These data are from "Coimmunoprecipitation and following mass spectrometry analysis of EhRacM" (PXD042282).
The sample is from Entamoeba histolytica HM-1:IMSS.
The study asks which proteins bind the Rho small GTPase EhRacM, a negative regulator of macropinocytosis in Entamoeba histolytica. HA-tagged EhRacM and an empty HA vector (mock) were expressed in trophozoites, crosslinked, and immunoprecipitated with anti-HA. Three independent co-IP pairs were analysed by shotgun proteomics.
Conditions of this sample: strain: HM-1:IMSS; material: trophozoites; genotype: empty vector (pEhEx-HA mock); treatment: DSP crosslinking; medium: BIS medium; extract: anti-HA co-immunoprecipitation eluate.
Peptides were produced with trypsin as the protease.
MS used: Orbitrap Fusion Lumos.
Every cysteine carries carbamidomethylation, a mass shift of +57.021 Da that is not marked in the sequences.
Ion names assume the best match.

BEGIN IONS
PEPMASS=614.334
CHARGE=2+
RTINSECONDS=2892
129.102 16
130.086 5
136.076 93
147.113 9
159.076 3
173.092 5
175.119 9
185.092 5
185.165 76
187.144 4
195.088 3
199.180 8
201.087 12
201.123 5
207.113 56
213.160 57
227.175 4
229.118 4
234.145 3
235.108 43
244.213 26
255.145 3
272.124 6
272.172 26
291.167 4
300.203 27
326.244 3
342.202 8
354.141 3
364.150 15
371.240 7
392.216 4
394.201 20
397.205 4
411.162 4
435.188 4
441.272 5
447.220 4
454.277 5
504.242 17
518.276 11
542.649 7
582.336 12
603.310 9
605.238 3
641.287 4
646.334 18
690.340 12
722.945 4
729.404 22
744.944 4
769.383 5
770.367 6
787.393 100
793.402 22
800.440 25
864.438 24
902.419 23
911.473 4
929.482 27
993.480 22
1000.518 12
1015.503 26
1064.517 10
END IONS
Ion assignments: 147.113 = y1 +K, 447.220 = y4 +GNE, 504.242 = y5 +G, 603.310 = y6 +V, 690.340 = y7 +S, 787.393 = y8 +P, 394.201 = y8²⁺, 902.419 = y9 +D, 1015.503 = y10 +L, 213.160 = b2 +VL, 326.244 = b3 +L, 441.272 = b4 +D, 129.102 = y1-H2O, 130.086 = y1-NH3, 769.383 = y8-H2O, 770.367 = y8-NH3, 1064.517 = b11-NH3, 185.165 = a2, 342.202 = int LLD
Possible sequences:
- VLLDPSVGGNEK, 99%
Intensity explained: 40%
Backbone bonds with an ion: 8 of 11
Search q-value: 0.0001
Organism: Entamoeba histolytica
Precursor neutral mass: 1226.653 Da
Likely also present: YAEAFQM[Oxidation]VPR (2+), giving 175.119 = y1, 235.108 = b2, 272.172 = y2, 364.150 = b3, 371.240 = y3, 435.188 = b4, 518.276 = y4, 646.334 = y5, 793.402 = y6, 864.438 = y7, 993.480 = y8